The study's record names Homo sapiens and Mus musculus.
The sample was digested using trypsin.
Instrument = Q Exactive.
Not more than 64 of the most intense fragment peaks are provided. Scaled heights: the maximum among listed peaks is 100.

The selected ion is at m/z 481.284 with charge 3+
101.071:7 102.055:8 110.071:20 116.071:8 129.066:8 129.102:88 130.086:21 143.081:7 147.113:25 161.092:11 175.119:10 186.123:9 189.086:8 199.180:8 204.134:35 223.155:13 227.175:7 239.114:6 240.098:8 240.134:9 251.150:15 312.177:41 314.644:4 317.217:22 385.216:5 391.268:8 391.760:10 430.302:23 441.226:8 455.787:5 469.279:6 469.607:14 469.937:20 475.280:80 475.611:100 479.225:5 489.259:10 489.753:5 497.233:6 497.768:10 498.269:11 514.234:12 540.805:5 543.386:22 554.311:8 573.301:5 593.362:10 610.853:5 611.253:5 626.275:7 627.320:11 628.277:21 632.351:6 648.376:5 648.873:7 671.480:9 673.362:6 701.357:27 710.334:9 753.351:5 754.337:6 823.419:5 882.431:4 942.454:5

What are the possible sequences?
QQKEEQKIILGK 0.99

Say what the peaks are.
a1 (101.07), immonium E (102.06), y1-18 (129.10), y1-17 (130.09), y1 (147.11), y2-18 (186.12), int. II-28 (199.18), y2 (204.13), int. II (227.18), b2-18 (239.11), b2-17 (240.10), y3 (317.22), b3 (385.22), y7-17^2 (391.76), y4 (430.30), b7-18^2 (441.23), y8-18^2 (455.79), parent-18^3 (475.28), parent-17^3 (475.61), b4-17 (497.23), b8-18^2 (497.77), b8-18^2 13C (498.27), y5 (543.39), b9-18^2 (554.31), y10^2 (593.36), b10-18^2 (610.85), b5-17 (626.28), y11-17^2 (648.87), y6 (671.48), b6-18 (753.35), b6-17 (754.34), b7-17 (882.43)

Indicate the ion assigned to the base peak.
The annotation at m/z 475.611 is parent-17^3, which stands for the whole peptide after loss of ammonia.

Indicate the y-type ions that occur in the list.
y1, y2, y3, y4, y5, y6 and y10.